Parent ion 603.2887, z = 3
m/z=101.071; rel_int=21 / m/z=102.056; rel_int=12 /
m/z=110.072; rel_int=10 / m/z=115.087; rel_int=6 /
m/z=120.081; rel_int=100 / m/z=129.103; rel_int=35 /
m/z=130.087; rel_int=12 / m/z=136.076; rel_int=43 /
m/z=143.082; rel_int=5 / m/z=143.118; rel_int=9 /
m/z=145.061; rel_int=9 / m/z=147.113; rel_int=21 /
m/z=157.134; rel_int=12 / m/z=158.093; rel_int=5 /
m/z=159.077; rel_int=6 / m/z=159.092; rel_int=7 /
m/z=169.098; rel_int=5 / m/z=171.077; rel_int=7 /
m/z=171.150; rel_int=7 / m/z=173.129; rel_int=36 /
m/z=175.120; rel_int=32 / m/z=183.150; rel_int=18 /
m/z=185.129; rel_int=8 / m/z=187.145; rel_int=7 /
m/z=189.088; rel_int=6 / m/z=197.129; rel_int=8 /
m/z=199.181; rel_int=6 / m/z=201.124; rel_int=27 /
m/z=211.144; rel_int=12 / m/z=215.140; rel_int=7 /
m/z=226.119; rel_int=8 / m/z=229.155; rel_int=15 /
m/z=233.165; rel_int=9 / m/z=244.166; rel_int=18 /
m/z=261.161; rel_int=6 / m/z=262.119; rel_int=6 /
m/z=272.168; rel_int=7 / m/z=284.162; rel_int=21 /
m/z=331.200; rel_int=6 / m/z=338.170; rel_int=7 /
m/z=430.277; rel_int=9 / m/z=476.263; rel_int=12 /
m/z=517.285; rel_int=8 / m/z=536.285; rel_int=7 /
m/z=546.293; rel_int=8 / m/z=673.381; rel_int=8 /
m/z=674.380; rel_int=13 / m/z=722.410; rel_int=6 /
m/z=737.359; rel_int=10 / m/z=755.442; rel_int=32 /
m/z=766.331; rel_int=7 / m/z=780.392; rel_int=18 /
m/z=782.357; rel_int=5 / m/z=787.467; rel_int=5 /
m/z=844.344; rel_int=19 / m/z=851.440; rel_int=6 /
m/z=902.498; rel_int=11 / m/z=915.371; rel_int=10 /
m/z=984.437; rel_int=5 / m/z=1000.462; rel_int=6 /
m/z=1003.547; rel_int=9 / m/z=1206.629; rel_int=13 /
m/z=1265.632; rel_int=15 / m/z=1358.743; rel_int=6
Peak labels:
120.081 → immonium F
136.076 → immonium Y
129.103 → y1-18
147.113 → y1
101.071 → immonium Q
844.344 → b8
780.392 → y7
244.166 → y2
130.087 → y1-17
915.371 → b9
145.061 → b2
546.293 → y5
331.200 → y3
Best match: SGQSALYDALFSSQSPK + a sodium ion in place of a proton (+21.982 Da) (site open)
Confidence in the match: 0.90
Alternative assignments: -
Precursor neutral mass: 1806.844 Da

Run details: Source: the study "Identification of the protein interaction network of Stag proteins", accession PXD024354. Sample: Homo sapiens. Recorded for this sample: strain: HCT116 RAD21-mAID-mClover OsTIR1; material: chromatin-bound protein immunoprecipitate. Protease: trypsin. The mass spectrometer was Q Exactive. Fragment m/z values are singly charged equivalents where a charge could be assigned, and as recorded otherwise.